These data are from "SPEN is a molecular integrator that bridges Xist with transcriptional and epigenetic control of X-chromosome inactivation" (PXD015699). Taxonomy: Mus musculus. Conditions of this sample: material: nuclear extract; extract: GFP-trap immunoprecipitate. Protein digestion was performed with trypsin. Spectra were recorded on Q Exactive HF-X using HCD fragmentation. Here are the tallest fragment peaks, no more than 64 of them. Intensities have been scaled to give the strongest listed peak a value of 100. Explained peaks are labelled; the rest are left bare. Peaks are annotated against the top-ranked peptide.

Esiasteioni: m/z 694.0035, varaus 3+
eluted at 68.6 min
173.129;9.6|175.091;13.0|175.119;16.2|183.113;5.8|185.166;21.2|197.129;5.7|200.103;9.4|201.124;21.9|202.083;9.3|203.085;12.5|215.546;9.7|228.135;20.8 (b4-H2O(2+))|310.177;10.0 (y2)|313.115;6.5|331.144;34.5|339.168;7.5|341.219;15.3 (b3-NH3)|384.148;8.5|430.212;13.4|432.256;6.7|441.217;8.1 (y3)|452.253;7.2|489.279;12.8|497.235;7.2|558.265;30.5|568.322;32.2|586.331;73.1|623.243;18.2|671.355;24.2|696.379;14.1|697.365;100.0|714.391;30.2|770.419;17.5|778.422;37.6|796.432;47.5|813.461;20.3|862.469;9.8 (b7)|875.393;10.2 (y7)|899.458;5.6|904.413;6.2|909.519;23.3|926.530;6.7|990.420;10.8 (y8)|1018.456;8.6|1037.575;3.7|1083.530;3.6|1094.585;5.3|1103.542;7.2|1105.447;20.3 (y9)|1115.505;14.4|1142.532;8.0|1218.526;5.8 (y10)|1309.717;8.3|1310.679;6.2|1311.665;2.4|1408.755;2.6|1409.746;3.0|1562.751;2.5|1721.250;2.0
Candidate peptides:
#1 KTKDLFELDDDFTAMYK | high
Monoisotopic mass: 2078.9871 Da | Mass error: +0.8 ppm | Backbone bonds with an ion: 6 of 16 | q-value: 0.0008